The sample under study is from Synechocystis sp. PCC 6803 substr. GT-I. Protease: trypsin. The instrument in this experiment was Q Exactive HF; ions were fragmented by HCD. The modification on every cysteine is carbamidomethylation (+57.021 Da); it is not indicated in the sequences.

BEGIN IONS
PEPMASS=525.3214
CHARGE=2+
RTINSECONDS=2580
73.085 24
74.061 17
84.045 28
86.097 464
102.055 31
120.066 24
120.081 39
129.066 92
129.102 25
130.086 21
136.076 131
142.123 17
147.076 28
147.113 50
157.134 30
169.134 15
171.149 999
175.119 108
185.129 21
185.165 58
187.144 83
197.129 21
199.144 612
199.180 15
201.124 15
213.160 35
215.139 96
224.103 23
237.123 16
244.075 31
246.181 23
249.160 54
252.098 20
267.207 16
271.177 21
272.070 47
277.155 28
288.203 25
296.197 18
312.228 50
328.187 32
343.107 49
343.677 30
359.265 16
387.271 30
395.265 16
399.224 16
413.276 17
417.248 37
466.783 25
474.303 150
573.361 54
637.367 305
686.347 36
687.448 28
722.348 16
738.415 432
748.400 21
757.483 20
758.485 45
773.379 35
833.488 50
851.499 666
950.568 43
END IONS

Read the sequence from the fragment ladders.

With a charge of 2+, the precursor at m/z 525.3214 amounts to 1048.628 Da as a neutral molecule.

From a start of water plus a proton (19.018), the y ions read from the C-terminal end:
y1 175.119: +156.101 = R
y2 288.203: +113.084 = L/I
y3 387.271: +99.068 = V
y4 474.303: +87.032 = S
y5 637.367: +163.064 = Y
y6 738.415: +101.048 = T
y7 851.499: +113.084 = L/I
y8 950.568: +99.069 = V
Between the last y ion and the whole peptide (MH+): 99.07 = V

b ions: N-terminus first, starting mass one proton (1.007):
b2 199.144: +198.137 = a mass that would fit V + V
b3 312.228: +113.084 = L/I
b4 413.276: +101.048 = T

Match = VVLTYSVLR, mass (calc.) = 1048.628 Da. The ladders do not distinguish L from I.

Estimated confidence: 99%
Annotation: 171.149 -> a2, 851.499 -> y7, 199.144 -> b2, 86.097 -> imm(L/I), 738.415 -> y6, 637.367 -> y5, 474.303 -> y4, 136.076 -> imm(Y), 175.119 -> y1, 215.139 -> int. LT, 187.144 -> int. LT-CO, 185.165 -> int. VL-CO, 312.228 -> b3, 833.488 -> y7-H2O, 950.568 -> y8, 417.248 -> y7-H2O++, 213.160 -> int. VL, 387.271 -> y3, 288.203 -> y2, 466.783 -> y8-H2O++, 197.129 -> int. LT-H2O, 271.177 -> y2-NH3, 413.276 -> b4, 74.061 -> imm(T), 395.265 -> b4-H2O